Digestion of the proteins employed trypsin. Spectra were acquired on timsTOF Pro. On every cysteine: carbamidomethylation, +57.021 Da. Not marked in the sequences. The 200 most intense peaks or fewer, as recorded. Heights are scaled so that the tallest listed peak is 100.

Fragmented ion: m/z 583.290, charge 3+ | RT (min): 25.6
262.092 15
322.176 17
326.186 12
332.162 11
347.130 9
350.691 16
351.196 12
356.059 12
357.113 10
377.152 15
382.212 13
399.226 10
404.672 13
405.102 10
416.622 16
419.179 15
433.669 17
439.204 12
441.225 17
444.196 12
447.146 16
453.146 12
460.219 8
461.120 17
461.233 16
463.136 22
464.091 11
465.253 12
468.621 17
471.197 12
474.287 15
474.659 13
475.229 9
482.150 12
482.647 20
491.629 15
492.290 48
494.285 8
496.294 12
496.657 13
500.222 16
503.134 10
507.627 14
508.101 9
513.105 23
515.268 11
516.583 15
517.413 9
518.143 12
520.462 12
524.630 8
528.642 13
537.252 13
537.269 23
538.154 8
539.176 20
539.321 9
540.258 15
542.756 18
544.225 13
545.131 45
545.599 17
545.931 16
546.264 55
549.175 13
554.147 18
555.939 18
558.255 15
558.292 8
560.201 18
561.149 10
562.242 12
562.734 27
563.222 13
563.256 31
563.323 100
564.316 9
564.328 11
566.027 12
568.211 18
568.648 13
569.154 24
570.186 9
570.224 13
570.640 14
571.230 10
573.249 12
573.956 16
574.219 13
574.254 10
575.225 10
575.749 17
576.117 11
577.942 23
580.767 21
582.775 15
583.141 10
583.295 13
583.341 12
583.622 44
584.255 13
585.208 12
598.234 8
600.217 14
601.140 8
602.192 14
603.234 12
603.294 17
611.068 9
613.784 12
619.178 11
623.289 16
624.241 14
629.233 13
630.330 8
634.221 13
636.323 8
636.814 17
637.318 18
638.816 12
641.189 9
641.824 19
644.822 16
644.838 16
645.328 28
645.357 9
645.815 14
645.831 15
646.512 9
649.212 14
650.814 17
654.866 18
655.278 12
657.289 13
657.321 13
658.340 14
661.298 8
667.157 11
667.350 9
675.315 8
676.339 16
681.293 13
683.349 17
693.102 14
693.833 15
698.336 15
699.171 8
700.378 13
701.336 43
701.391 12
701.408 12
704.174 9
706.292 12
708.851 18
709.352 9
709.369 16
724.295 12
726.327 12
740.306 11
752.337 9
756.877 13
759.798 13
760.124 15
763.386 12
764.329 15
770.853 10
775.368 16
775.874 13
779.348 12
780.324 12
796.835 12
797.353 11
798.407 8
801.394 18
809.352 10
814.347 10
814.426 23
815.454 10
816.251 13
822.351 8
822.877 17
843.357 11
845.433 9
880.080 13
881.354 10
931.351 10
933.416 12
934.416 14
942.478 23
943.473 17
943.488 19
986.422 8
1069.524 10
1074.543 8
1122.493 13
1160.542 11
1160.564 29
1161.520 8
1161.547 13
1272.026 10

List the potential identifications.
LSMQKSMQNHAAVFR
Probability correct: 0.99

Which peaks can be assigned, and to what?
y4 492.290
y5 563.323
y6 700.378
y6++ 350.691
y7 814.426
y8 942.478
y9++ 537.269
y10 1160.564
y11++ 644.838
y12++ 708.851
y13+++ 516.583
y14+++ 545.599
b3 332.162
b4 460.219
y6-NH3 683.349
y11-NH3++ 636.323
b6-H2O 657.321
y6++ iso1 351.196
y14+++ iso1 545.931
y5 iso1 564.328
y12++ iso1 709.352
y8 iso1 943.488